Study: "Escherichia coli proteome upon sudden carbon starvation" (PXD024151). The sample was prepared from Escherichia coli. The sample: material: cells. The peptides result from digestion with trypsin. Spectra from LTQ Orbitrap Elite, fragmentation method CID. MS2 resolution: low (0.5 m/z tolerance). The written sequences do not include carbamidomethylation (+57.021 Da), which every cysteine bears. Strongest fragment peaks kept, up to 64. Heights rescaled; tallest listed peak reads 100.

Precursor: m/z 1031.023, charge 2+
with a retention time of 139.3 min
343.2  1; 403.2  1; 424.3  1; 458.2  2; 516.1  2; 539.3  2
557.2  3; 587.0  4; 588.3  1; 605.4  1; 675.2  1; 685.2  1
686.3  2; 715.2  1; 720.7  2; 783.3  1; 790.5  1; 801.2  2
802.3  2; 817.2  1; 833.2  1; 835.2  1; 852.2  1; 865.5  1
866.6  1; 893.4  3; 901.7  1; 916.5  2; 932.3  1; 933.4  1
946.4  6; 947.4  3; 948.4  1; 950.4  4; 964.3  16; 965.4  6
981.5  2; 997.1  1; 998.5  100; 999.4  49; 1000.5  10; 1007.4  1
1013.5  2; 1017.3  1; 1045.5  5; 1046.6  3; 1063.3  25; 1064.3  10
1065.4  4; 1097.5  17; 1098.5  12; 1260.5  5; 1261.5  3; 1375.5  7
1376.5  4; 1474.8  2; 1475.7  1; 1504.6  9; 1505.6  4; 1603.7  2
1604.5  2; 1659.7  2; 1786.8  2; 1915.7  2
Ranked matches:
- DSALAVEDYVPWQALQGAK [0.99]
Chemical formula: C93H141N23O30; Calculated mass: 2060.0215 Da; Explained intensity: 81%; Cleavages seen: 8 of 18; Taxon: Escherichia coli; Measured neutral mass: 2060.031 Da
Annotation:
* 715.2 = y7
* 998.5 = y9
* 1097.5 = y10
* 1260.5 = y11
* 1375.5 = y12
* 1504.6 = y13
* 1603.7 = y14
* 458.2 = b5
* 557.2 = b6
* 686.3 = b7
* 801.2 = b8
* 964.3 = b9
* 1063.3 = b10
* 1786.8 = b16
* 539.3 = b6-H2O
* 946.4 = b9-H2O
* 1045.5 = b10-H2O
* 947.4 = b9-H2O 13C
* 965.4 = b9 13C
* 999.4 = y9 13C
* 1046.6 = b10-H2O 13C
* 1064.3 = b10 13C
* 1098.5 = y10 13C
* 1261.5 = y11 13C
* 1376.5 = y12 13C
* 1505.6 = y13 13C
* 1604.5 = y14 13C